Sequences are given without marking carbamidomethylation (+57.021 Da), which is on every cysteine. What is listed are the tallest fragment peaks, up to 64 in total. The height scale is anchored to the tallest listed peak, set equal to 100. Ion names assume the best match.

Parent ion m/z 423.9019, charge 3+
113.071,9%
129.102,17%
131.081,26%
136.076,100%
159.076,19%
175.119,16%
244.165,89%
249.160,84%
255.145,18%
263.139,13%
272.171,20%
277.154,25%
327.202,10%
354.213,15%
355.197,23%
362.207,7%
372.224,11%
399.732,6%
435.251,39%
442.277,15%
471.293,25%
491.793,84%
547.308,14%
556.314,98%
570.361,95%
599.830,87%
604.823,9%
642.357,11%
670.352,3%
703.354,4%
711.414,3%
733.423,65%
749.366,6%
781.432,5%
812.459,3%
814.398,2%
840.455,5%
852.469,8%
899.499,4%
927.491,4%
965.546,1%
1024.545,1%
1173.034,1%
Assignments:
  175.119 y1 +R
  272.171 y2 +P
  442.277 y4 +GI
  642.357 y6 +AE
  399.732 y7(2+) +R
  435.251 y8(2+) +A
  491.793 y9(2+) +L
  556.314 y10(2+) +E
  599.830 y11(2+) +S
  159.076 b2 +AS
  255.145 y2-NH3
  277.154 y5-H2O(2+)
  781.432 y7-NH3
  852.469 y8-NH3
  965.546 y9-NH3
  547.308 y10-H2O(2+)
  131.081 a2
Call: ASELARAEGIPR
Probability correct: 99%
Modifications: none; Formula: C53H92N18O18; Theoretical neutral mass: 1268.6837 Da; Mass error: +0.1 ppm; Share of listed intensity explained: 45%; Bond coverage: 9 of 11; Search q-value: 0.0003; Protein: Acetyl-CoA carboxylase 1 (ACACA, Q13085); Position in protein: 1702-1713; Precursor neutral mass: 1268.684 Da; Residues whose order the peaks leave open: A7-E8, G9-I10

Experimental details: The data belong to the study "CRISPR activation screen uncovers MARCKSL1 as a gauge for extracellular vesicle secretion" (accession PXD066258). Sample: Homo sapiens. TurboID streptavidin pull-down gel bands; reduction, alkylation, in-gel trypsin digestion. Proteolysis was carried out with trypsin. Fragmentation by HCD.